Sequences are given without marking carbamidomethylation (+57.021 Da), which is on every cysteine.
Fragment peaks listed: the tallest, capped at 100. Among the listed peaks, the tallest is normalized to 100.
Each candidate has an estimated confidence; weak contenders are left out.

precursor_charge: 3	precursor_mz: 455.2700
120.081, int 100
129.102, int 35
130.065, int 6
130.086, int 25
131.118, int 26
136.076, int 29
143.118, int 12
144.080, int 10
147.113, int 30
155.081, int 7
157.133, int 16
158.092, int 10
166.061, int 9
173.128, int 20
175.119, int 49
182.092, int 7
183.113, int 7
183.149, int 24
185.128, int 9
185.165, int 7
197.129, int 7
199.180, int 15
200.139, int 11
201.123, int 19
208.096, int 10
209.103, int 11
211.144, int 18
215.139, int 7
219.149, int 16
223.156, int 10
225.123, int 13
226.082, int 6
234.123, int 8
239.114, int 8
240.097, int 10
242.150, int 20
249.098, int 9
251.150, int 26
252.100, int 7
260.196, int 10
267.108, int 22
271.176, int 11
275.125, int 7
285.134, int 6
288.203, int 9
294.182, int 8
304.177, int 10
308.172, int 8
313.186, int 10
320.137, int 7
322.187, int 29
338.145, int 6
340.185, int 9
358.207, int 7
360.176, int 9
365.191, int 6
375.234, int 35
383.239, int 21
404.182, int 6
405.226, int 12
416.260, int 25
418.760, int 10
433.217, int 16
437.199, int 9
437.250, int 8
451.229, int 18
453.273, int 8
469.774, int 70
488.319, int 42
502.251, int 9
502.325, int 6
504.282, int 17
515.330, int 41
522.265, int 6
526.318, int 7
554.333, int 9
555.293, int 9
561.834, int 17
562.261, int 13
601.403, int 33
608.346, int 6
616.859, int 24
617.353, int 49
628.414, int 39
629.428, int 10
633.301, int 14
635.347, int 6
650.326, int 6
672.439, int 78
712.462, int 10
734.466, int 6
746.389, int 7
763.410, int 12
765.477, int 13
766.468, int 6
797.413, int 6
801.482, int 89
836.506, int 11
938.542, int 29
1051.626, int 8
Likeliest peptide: LQALHEAILSIR 99%
Molecular formula: C61H106N18O17
Calculated monoisotopic mass: 1362.7983 Da
Explained intensity: 40%
Cleavages seen: 10 of 11
Protein: Oxysterol-binding protein-related protein 5 (OSBPL5, Q9H0X9)
Stretches of unproven order: L1-Q2
Fragment matches: 158.092 y1-NH3 | 175.119 y1 | 225.123 b2-NH3 | 242.150 b2 | 271.176 y2-NH3 | 288.203 y2 | 313.186 b3 | 320.137 HEA-H2O internal | 322.187 ALH internal | 338.145 HEA internal | 358.207 y3-NH3 | 375.234 y3 | 451.229 ALHE internal | 469.774 y8 2+ | 488.319 y4 | 526.318 y9 2+ | 561.834 y10 2+ | 601.403 y5 | 616.859 y11-H2O 2+ | 617.353 y11-NH3 2+ | 672.439 y6 | 746.389 b7-NH3 | 763.410 b7 | 801.482 y7 | 938.542 y8 | 1051.626 y9

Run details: Sample source (organism): Homo sapiens. Experimental condition: run type: fraction series; strain: HEK293; material: cells; dose: 250 µg peptide; fraction: 06. Digestion was done with trypsin. Fragment ions were generated by HCD.